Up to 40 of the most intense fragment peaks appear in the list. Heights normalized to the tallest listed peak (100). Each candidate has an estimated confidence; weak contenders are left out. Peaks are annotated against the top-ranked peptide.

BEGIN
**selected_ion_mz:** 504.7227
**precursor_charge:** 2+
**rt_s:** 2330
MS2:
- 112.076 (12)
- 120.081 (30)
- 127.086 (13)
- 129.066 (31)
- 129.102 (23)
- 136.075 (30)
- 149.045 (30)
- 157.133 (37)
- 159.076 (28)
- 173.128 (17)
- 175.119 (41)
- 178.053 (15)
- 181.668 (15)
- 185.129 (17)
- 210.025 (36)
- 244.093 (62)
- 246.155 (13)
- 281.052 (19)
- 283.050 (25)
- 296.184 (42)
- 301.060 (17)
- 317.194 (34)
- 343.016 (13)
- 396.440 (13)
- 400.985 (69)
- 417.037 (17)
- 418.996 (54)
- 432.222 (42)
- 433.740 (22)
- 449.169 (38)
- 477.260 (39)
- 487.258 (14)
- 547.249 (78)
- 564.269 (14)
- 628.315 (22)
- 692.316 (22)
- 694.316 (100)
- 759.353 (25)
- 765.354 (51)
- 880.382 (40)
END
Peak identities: 175.119 (y1); 246.155 (y2); 317.194 (y3); 432.222 (y4); 547.249 (y5); 694.316 (y6); 765.354 (y7); 880.382 (y8); 129.066 (b2); 244.093 (b3); 449.169 (internal DAFD); 120.081 (immonium F)
Proposed sequence: GADAFDDAAR
Estimated probability: 99%
PTMs: none
Chemical formula: C41H61N13O17
Error: +0.0 ppm
Share of listed intensity explained: 44%
Backbone bonds with an ion: 8 of 9
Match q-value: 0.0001
Source protein: GDP-mannose-dependent alpha-(1-6)-phosphatidylinositol monomannoside mannosyltransferase (pimB, P9WMZ3)
Taxon: Mycobacterium tuberculosis
Measured neutral mass: 1007.431 Da
Order not fixed by the main ion series: G1-A2

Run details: This one is from Mycobacterium tuberculosis H37Rv. Proteins were proteolysed with trypsin. Mass spectrometer used: Orbitrap Eclipse.